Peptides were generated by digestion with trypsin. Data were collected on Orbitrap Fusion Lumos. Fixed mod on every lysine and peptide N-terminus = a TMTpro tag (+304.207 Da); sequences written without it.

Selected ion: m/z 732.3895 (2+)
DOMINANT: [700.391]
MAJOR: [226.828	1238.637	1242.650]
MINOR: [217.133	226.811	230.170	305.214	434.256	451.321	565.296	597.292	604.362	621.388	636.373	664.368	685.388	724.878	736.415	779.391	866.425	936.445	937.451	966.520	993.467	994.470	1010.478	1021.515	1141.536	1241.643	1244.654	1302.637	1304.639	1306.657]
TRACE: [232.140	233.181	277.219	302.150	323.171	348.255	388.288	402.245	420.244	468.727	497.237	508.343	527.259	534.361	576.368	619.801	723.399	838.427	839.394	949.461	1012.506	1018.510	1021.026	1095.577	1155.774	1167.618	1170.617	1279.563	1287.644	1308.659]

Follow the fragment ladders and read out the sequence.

In neutral form, the 2+ precursor at m/z 732.3895 has a mass of 1462.764 Da.

b ions: N-terminus first, starting mass one proton (1.007):
b1 434.256: +433.249 = E with the terminal +304.21
b2 565.296: +131.040 = M
b3 664.368: +99.072 = V
b4 779.391: +115.023 = D
b5 866.425: +87.034 = S
Remaining mass between the last b ion and MH+ - H2O: 579.34 = possibly K(+304.21) + M(+15.99) (order not shown)

What the steps support is EMVDS[579.34 Da]; they leave the rest open.

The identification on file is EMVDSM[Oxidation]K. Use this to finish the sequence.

579.34 Da is M[Oxidation]K[TMTpro], whose residues add up to 579.338.
Whole peptide: calculated 1462.766 Da, measured 1462.764.

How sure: 0.99
Marked peaks: 305.214 = tag ion, 434.256 = b1, 451.321 = y1, 534.361 = y2-CH4SO, 565.296 = b2, 621.388 = y3-CH4SO, 636.373 = a3, 664.368 = b3, 685.388 = y3, 700.391 = parent-CH4SO++, 736.415 = y4-CH4SO, 779.391 = b4, 838.427 = a5, 866.425 = b5, 949.461 = b6-CH4SO, 966.520 = y6-CH4SO, 1012.506 = y6-H2O